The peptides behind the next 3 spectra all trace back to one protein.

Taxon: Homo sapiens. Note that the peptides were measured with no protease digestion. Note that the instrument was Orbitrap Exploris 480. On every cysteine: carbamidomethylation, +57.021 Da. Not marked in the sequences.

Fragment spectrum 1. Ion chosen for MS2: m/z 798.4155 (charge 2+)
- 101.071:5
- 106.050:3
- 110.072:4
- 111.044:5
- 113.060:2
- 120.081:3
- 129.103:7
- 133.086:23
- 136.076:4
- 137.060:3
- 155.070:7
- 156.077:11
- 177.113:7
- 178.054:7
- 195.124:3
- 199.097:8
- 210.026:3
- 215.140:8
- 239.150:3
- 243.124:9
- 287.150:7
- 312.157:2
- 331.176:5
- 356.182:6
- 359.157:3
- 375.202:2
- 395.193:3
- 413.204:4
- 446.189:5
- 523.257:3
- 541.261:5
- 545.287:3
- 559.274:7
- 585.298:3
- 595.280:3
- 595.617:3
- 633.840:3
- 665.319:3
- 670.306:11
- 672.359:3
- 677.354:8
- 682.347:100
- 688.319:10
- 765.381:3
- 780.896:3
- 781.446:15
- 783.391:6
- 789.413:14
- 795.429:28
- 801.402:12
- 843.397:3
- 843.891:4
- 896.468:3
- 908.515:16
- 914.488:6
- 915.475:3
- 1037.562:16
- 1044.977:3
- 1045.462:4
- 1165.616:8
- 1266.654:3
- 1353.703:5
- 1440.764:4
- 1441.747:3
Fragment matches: 156.077 -> y1 +H, 585.298 -> y4 +CRI, 682.347 -> y5 +P, 795.429 -> y6 +I, 908.515 -> y7 +I, 1037.562 -> y8 +E, 1165.616 -> y9 +Q, 1266.654 -> y10 +T, 633.840 -> y10 2+, 1353.703 -> y11 +S, 677.354 -> y11 2+, 559.274 -> b5, 688.319 -> b6 +E, 801.402 -> b7 +I, 914.488 -> b8 +I, 1440.764 -> b12, 665.319 -> y5-NH3, 312.157 -> b3-H2O, 413.204 -> b4-H2O, 541.261 -> b5-H2O, 670.306 -> b6-H2O, 783.391 -> b7-H2O, 896.468 -> b8-H2O, 215.140 -> a2, 789.413 -> parent-H2O 2+, 359.157 -> int(TQE), 446.189 -> int(STQE), 101.071 -> immonium Q, 110.072 -> immonium H
Proposed sequence: ELSTQEIIPCRIH
Confidence: near certain, 99%

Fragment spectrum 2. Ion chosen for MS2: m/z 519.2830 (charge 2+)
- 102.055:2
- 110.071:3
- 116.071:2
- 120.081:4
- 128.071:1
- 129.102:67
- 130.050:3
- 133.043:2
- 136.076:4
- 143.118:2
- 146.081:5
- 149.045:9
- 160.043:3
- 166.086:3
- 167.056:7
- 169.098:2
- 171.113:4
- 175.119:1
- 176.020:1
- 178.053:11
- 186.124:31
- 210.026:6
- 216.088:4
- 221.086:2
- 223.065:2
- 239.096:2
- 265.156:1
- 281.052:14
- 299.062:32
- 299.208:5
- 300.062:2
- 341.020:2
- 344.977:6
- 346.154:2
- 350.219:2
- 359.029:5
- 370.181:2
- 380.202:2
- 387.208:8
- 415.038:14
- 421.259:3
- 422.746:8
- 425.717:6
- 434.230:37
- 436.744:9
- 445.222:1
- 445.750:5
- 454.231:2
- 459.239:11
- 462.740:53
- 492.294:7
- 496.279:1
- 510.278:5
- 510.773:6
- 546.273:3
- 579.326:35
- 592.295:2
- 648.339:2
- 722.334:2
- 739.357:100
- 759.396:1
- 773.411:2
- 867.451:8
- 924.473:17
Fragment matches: 166.086 -> y1 +F, 265.156 -> y2 +V, 421.259 -> y3 +R, 492.294 -> y4 +A, 579.326 -> y5 +S, 739.357 -> y6 +C, 370.181 -> y6 2+, 867.451 -> y7 +K, 434.230 -> y7 2+, 924.473 -> y8 +G, 462.740 -> y8 2+, 171.113 -> b2 +LG, 299.208 -> b3 +K, 459.239 -> b4 +C, 546.273 -> b5 +S, 773.411 -> b7 +AR, 387.208 -> b7 2+, 436.744 -> b8 2+ +V, 722.334 -> y6-NH3, 425.717 -> y7-NH3 2+, 454.231 -> y8-NH3 2+, 143.118 -> a2, 510.278 -> parent-H2O 2+, 510.773 -> parent-NH3 2+, 186.124 -> int(GK), 346.154 -> int(GKC), 120.081 -> immonium F, 133.043 -> immonium C(cam)
Proposed sequence: LGKCSARVF
Confidence: near certain, 99%

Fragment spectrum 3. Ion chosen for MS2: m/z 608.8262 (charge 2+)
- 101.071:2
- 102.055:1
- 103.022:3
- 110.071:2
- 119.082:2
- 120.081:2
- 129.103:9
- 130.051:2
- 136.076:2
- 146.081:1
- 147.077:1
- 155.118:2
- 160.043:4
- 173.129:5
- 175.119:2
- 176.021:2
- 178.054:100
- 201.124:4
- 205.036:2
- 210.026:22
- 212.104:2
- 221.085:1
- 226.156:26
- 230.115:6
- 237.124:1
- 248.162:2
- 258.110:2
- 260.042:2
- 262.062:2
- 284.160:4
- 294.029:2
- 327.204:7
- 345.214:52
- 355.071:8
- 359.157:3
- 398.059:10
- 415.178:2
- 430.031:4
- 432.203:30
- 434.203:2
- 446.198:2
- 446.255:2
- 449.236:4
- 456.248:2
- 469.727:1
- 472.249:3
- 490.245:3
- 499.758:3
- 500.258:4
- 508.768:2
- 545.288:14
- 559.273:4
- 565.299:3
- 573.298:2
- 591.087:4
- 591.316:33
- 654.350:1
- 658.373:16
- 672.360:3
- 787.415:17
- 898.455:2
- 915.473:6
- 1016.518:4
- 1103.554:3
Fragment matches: 175.119 -> y1 +R, 432.203 -> y3 +PC, 545.288 -> y4 +I, 658.373 -> y5 +I, 787.415 -> y6 +E, 915.473 -> y7 +Q, 1016.518 -> y8 +T, 508.768 -> y8 2+, 1103.554 -> y9 +S, 201.124 -> b2 +LS, 559.273 -> b5 +TQE, 672.360 -> b6 +I, 415.178 -> y3-NH3, 898.455 -> y7-NH3, 449.236 -> y7-H2O 2+, 499.758 -> y8-H2O 2+, 284.160 -> b3-H2O, 654.350 -> b6-H2O, 173.129 -> a2, 359.157 -> int(TQE), 101.071 -> immonium Q, 102.055 -> immonium E, 500.258 -> y8-H2O 2+ iso1
Proposed sequence: LSTQEIIPCR
Confidence: near certain, 99%

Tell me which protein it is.
Retinoic acid receptor responder protein 1 (RARRES1, P49788).

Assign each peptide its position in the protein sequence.
LGKCSARVF (123-131), ELSTQEIIPCRIH (241-253), LSTQEIIPCR (242-251).

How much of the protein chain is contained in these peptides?
7%, that is 22 of 294 residues.